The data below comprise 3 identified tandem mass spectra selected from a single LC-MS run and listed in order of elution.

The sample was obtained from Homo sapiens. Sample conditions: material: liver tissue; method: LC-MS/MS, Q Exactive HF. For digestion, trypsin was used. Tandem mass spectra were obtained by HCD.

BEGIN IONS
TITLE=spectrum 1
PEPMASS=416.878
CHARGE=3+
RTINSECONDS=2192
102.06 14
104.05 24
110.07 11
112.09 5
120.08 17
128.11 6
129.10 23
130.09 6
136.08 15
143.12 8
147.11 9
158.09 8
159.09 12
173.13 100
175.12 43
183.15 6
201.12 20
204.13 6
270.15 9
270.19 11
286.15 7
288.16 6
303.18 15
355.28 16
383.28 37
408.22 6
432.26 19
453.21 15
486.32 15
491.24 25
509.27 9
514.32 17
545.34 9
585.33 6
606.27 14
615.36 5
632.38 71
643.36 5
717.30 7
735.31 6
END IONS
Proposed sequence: RLLMEDGMQR
Estimated confidence: 0.99
Formula: C50H89N17O16S2 | Protein match: Mitochondrial glutamate carrier 2 (SLC25A18, Q9H1K4)
Annotated peaks: 175.12 -> y1; 383.28 -> b3; 491.24 -> y4; 104.05 -> M immonium; 514.32 -> b4; 355.28 -> a3; 486.32 -> a4; 303.18 -> y2; 606.27 -> y5; 102.06 -> E immonium; 270.19 -> b2; 158.09 -> y1-NH3; 286.15 -> y2-NH3; 717.30 -> y6-H2O; 735.31 -> y6; 615.36 -> a5; 643.36 -> b5; 112.09 -> R-NH3 immonium

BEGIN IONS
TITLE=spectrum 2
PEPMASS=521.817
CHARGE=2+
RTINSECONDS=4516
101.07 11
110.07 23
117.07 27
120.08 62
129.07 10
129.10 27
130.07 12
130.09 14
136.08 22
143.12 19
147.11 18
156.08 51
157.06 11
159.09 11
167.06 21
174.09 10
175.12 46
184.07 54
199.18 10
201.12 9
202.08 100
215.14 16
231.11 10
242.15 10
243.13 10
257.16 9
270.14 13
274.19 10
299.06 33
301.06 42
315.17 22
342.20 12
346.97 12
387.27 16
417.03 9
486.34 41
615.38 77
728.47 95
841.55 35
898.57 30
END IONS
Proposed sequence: (+43.01)-TGLIEVVLR
Estimated confidence: 0.95
Formula: C46H83N13O14 | Protein match: Phosphatidylinositol 4,5-bisphosphate 3-kinase catalytic subunit delta isoform (PIK3CD, O00329)
Annotated peaks: 202.08 -> b2; 728.47 -> y6; 615.38 -> y5; 184.07 -> b2-H2O; 175.12 -> y1; 486.34 -> y4; 841.55 -> y7; 898.57 -> y8; 117.07 -> a1; 315.17 -> b3; 387.27 -> y3; 215.14 -> int IE-CO; 342.20 -> int IEV; 243.13 -> int IE; 174.09 -> a2

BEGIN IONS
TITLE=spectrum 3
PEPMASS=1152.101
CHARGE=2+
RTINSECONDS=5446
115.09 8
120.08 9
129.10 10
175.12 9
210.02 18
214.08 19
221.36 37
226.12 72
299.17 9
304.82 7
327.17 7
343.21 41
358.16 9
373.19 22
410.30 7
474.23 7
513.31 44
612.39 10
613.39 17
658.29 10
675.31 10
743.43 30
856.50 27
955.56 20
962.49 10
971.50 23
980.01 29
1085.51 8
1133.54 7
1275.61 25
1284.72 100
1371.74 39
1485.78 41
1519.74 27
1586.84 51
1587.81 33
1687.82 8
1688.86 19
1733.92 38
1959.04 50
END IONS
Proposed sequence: GSSIPQFTNSPTMVIMVGLPAR
Estimated confidence: 0.99
Formula: C101H167N27O30S2 | Protein match: 6-phosphofructo-2-kinase/fructose-2,6-bisphosphatase 1 (PFKFB1, P16118)
Annotated peaks: 1284.72 -> y12; 226.12 -> int PQ; 1586.84 -> y15; 1959.04 -> y18; 513.31 -> y5; 1485.78 -> y14; 343.21 -> y3; 1371.74 -> y13; 1733.92 -> y16; 743.43 -> y7; 980.01 -> y18(2+); 856.50 -> y8; 971.50 -> y18-NH3(2+); 373.19 -> int PQF; 955.56 -> y9; 214.08 -> b3-H2O; 675.31 -> int PQFTNS; 612.39 -> y6; 120.08 -> F immonium; 175.12 -> y1; 327.17 -> b4-H2O